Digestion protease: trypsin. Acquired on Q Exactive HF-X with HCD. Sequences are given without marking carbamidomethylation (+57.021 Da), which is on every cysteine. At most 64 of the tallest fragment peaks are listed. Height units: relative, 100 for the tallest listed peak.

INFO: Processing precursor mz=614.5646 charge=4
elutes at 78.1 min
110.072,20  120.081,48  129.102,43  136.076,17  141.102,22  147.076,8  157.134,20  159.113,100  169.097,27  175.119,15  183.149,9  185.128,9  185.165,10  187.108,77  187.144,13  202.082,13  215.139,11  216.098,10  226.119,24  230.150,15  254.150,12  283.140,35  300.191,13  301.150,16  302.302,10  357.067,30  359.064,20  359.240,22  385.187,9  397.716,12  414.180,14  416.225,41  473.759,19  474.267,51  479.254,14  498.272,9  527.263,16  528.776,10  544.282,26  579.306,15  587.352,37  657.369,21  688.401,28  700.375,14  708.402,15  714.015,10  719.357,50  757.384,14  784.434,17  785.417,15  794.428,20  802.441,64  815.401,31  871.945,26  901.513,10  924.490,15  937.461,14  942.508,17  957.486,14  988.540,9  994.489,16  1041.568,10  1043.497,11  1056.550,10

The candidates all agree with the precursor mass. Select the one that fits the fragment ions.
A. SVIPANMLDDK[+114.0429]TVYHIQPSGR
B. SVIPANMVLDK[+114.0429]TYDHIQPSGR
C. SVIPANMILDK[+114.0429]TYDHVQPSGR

The answer is SVIPANMLDDK[+114.0429]TVYHIQPSGR, option A. For the b and y ions, the match counts are 19 for A, 12 for B and 10 for C.

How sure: 99%
What each peak is: 159.113: a(2)+, 187.108: b(2)+, 719.357: y(18)+++, 416.225: y(4)+, 283.140: internal PAN, 815.401: y(13)++, 169.097: b(2)-H2O+, 871.945: y(14)++, 544.282: y(5)+, 226.119: internal QP, 657.369: y(6)+, 794.428: y(7)+, 110.072: immonium H, 136.076: immonium Y, 994.489: y(16)++, 527.263: y(5)-NH3+, 175.119: y(1)+, 579.306: y(10)++, 937.461: y(15)++, 479.254: y(8)++, 957.486: y(8)+, 414.180: internal PANM, 700.375: y(11)++, 300.191: b(3)+, 397.716: y(7)++, 1056.550: y(9)+, 528.776: y(9)++
Likely also present: TKPQPGVFSVNTIDIAR, 3+, precursor 615.01. Ions: 230.150: b(2)+, 359.240: y(3)+, 474.267: y(4)+, 587.352: y(5)+, 688.401: y(6)+, 708.402: b(7)+, 802.441: y(7)+, 901.513: y(8)+, 942.508: b(9)+, 988.540: y(9)+, 1041.568: b(10)+